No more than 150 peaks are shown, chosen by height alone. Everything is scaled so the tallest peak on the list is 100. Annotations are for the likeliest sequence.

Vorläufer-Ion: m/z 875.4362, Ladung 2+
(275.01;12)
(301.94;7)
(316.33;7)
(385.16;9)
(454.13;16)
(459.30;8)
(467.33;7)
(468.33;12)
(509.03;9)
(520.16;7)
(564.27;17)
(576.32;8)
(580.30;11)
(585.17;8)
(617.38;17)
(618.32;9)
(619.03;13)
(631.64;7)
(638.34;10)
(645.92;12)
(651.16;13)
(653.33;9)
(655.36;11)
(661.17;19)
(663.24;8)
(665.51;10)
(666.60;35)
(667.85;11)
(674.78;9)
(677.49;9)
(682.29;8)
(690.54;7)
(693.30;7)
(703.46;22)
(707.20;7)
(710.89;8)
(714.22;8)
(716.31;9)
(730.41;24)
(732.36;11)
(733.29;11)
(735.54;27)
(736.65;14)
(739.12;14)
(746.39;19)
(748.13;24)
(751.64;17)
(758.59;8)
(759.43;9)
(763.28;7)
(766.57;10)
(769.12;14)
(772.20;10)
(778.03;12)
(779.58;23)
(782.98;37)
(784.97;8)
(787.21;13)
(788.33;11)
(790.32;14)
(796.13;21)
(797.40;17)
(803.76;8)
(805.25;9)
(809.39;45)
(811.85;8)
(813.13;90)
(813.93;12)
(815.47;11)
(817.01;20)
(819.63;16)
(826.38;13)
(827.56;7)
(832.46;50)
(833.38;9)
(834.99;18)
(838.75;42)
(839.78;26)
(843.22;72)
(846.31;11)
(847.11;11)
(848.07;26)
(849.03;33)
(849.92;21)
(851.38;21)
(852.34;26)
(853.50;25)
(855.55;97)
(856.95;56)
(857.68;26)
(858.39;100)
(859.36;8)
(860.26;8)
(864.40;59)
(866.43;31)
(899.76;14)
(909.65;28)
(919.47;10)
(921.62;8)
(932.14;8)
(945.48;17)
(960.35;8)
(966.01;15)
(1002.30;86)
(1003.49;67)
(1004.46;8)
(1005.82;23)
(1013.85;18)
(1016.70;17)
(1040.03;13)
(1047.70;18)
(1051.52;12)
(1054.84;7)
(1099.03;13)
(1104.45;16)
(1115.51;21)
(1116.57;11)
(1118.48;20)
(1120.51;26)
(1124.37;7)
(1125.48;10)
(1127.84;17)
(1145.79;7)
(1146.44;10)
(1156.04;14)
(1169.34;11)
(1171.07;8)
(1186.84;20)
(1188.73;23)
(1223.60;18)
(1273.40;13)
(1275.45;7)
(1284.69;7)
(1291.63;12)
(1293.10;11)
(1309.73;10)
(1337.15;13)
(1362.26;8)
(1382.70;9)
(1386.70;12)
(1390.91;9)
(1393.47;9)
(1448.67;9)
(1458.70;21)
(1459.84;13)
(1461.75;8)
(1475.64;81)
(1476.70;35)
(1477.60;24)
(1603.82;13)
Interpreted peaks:
mz,ion
275.01,y2
459.30,y4
759.43,y7
945.48,y9
1002.30,y10
1115.51,y11
1386.70,y14
564.27,b5
1291.63,b13
1475.64,b15
1603.82,b16
784.97,y16-H2O++
617.38,b6-H2O
730.41,b7-H2O
1458.70,b15-NH3
866.43,prec-H2O++
1003.49,y10 isotope
1116.57,y11 isotope
1459.84,b15-NH3 isotope
1476.70,b15 isotope
Assignment: YLSEAALGDANADAIKQ
How sure: 99%
Elemental formula: C75H120N20O28
Monoisotopic mass: 1748.8581 Da
Precursor mass error: -0.1 ppm
Intensity explained: 19%
Bond coverage: 9 of 16
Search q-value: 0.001
Source protein: Ribulose bisphosphate carboxylase/oxygenase activase, chloroplastic (KP509_12G094500, A0A8T2TL93)
Protein positions: 452-468
Organism: Ceratopteris richardii
Measured neutral mass: 1748.858 Da

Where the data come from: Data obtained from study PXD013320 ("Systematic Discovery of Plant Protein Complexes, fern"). The sample analysed here came from Ceratopteris richardii. Recorded for this sample: run type: fraction series; material: frond extract; extract: native extract, size exclusion chromatography. Proteolytic enzyme: trypsin. Source instrument: Orbitrap Fusion. Fragments were measured at unit resolution, so match them within 0.5 m/z.